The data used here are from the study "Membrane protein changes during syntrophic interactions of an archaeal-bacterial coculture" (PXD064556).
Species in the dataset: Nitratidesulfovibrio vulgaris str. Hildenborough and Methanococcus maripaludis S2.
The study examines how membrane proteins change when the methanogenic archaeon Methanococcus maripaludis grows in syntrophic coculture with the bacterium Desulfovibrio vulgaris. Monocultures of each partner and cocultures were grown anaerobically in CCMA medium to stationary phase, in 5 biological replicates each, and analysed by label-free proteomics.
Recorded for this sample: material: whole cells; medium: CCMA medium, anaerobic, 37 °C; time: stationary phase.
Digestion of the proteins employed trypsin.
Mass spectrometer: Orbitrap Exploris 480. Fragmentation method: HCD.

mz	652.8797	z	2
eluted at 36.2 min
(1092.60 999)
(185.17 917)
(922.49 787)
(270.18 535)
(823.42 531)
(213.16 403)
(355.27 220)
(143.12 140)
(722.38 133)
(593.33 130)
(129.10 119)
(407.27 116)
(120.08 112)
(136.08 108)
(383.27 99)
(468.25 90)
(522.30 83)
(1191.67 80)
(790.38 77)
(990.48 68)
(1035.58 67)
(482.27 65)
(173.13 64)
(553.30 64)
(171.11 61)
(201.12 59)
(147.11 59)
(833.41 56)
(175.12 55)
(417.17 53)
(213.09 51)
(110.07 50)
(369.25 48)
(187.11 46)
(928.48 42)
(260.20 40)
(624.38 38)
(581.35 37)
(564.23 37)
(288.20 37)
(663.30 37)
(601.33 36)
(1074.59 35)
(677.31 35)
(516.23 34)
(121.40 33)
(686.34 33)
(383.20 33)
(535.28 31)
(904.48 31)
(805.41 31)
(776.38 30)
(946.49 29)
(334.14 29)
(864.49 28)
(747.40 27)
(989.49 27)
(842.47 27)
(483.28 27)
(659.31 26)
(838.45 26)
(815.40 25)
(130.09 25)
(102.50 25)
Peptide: LVGIVTEADFLK
Probability: 0.99
Modified residues: none | Theoretical neutral mass: 1303.7388 Da | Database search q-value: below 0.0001 | Precursor neutral mass: 1303.745 Da
Peaks accounted for:
* 1092.60 = y10
* 185.17 = a2
* 922.49 = y8
* 270.18 = b3
* 823.42 = y7
* 213.16 = b2
* 355.27 = a4
* 143.12 = internal-GI-CO
* 722.38 = y6
* 593.33 = y5
* 129.10 = y1-H2O
* 407.27 = y3
* 120.08 = imm F
* 383.27 = b4
* 522.30 = y4
* 1191.67 = y11
* 1035.58 = y9
* 173.13 = internal-VT-CO
* 171.11 = internal-GI
* 201.12 = internal-VT
* 147.11 = y1
* 369.25 = internal-VGIV
* 260.20 = y2
* 1074.59 = y10-H2O
* 904.48 = y8-H2O
* 805.41 = y7-H2O
* 334.14 = internal-ADF
* 130.09 = y1-NH3